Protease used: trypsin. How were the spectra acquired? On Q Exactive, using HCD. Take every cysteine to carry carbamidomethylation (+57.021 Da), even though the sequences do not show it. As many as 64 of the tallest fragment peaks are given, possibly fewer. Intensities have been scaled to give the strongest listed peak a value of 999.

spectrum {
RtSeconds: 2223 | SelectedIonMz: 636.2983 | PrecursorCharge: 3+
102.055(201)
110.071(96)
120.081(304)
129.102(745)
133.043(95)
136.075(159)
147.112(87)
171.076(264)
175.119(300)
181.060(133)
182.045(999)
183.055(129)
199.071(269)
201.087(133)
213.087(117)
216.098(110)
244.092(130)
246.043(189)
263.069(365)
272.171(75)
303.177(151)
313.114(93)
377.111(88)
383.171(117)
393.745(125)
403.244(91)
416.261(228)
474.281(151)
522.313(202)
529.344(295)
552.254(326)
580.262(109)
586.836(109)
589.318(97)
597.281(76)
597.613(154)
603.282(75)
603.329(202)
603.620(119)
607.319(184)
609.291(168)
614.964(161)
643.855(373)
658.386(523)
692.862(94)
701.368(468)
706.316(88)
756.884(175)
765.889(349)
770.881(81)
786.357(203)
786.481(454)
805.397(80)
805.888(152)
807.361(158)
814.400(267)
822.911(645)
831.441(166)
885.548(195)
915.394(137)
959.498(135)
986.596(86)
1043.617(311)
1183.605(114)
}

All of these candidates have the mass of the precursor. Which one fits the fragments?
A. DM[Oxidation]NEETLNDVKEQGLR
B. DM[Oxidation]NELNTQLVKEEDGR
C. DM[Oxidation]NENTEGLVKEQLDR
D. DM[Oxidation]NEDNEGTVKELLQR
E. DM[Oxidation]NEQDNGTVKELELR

Option D: DM[Oxidation]NEDNEGTVKELLQR. Compare the matched b and y ions: 6 for A, 6 for B, 6 for C, 18 for D and 6 for E.

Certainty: high, 99%
Fragment assignments:
175.12: y1
303.18: y2
416.26: y3
529.34: y4
658.39: y5
786.48: y6
393.75: y6^2+
885.55: y7
986.60: y8
1043.62: y9
522.31: y9^2+
586.84: y10^2+
643.86: y11^2+
701.37: y12^2+
765.89: y13^2+
822.91: y14^2+
263.07: b2
377.11: b3
692.86: y12-NH3^2+
756.88: y13-H2O^2+
814.40: y14-NH3^2+
199.07: b2-CH4SO
313.11: b3-CH4SO
614.96: p-CH4SO^3+
216.10: int(NE-CO)
244.09: int(NE)
102.06: imm. E